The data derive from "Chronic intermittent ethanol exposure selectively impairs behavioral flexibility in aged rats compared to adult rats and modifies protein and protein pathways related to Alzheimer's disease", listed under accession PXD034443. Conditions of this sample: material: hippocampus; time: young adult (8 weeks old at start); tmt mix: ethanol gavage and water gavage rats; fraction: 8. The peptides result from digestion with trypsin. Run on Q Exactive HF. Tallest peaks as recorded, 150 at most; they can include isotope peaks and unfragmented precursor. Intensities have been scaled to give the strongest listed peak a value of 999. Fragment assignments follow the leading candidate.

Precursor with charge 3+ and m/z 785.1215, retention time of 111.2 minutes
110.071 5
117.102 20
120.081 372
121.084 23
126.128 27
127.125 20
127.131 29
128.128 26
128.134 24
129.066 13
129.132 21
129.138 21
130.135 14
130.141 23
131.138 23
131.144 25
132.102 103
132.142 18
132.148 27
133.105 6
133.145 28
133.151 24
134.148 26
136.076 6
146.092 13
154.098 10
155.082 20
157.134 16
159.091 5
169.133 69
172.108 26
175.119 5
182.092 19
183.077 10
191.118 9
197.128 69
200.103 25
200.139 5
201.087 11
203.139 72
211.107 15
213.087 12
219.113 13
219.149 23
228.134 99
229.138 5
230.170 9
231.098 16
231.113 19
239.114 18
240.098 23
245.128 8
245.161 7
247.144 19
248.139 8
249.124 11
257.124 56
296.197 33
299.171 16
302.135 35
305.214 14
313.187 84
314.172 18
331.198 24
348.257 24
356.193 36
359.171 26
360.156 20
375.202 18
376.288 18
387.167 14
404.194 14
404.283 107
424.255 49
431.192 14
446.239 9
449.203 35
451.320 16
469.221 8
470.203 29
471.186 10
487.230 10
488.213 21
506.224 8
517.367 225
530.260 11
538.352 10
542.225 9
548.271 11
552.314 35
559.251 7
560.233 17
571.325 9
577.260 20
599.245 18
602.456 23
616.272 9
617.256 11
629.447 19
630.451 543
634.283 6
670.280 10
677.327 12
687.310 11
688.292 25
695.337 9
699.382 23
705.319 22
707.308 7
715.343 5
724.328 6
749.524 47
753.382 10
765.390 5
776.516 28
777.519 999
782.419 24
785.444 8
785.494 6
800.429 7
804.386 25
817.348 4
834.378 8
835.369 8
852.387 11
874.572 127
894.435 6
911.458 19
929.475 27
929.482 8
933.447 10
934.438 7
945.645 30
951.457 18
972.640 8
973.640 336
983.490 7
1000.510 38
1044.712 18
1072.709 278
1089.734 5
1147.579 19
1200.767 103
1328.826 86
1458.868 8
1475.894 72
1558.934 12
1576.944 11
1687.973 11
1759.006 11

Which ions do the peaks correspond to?
y2 (203.139); y3 (331.198); b1 (404.283); b2 (517.367); b3 (630.451); b4 (777.519); b5 (874.572); b6 (973.640); b7 (1072.709); b8 (1200.767); b9 (1328.826); b10 (1475.894); b11 (1576.944); y3-H2O (313.187); y3-NH3 (314.172); b10-NH3 (1458.868); b11-H2O (1558.934); b12-H2O (1687.973); b13-H2O (1759.006); a1 (376.288); a3 (602.456); a4 (749.524); a6 (945.645); a7 (1044.712); int(PV-CO) (169.133); int(QA-CO) (172.108); int(EA-H2O) (183.077); int(AF-CO) (191.118); int(PV) (197.128); int(QA) (200.103); int(VQ-CO) (200.139); int(EA) (201.087); int(TE-H2O) (213.087); int(AF) (219.113); int(FV-CO) (219.149); int(VQ) (228.134); int(TE) (231.098); int(FT-H2O) (231.113); int(FP) (245.128); int(FV) (247.144); int(FT) (249.124); int(QQ) (257.124); int(PVV) (296.197); int(VQA) (299.171); int(TEA) (302.135); int(VQQ) (356.193); int(FVQ) (375.202); int(QQF) (404.194); int(PVVQ) (424.255); int(AFVQ) (446.239); int(FTEA) (449.203); int(QFTE) (506.224); int(PVVQQ) (552.314); int(PVVQQF) (699.382); imm(F) (120.081); tag ion (305.214); reporter ion (126.128); reporter ion (127.125); reporter ion (127.131); reporter ion (128.128); reporter ion (128.134); reporter ion (129.132); reporter ion (129.138); reporter ion (130.135); reporter ion (130.141); reporter ion (131.138); reporter ion (131.144); reporter ion (132.142); reporter ion (132.148); reporter ion (133.145); reporter ion (133.151); reporter ion (134.148); imm(F)+i (121.084); int(VQ)+i (229.138)

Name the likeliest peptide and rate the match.
1. (tmtpro)-VLIFPVVQQFTEAFVQAL | 99%

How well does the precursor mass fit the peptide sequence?
Taking 785.1212 as the calculated m/z, the error equals +0.4 ppm.